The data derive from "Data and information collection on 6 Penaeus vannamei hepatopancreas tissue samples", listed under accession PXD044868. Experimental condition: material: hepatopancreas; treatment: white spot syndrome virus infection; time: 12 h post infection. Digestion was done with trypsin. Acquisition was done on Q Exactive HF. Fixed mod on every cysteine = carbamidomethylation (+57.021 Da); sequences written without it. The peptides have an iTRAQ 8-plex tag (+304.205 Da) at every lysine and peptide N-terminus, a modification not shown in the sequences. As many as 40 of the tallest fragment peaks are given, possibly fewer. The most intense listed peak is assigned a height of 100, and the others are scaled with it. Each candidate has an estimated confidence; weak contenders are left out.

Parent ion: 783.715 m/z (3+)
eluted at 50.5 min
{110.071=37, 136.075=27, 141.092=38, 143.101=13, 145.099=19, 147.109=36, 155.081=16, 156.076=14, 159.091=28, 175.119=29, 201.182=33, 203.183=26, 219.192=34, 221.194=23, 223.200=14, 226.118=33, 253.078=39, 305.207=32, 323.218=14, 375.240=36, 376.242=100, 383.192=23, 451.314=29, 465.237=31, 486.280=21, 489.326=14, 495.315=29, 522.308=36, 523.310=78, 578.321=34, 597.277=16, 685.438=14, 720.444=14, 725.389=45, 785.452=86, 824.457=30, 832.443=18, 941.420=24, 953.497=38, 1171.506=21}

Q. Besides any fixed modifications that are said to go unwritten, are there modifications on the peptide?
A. No reportable modification.

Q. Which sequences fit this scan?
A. CLFVEPQTEGTWYQMR
Assignment confidence: firm

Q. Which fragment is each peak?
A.
ion	m/z
imm. Y	136.075
imm. W	159.091
y1	175.119
whole tag	305.207
b1	465.237
b2	578.321
y4	597.277
b3	725.389
b4	824.457
y7	941.420
b5	953.497
y9	1171.506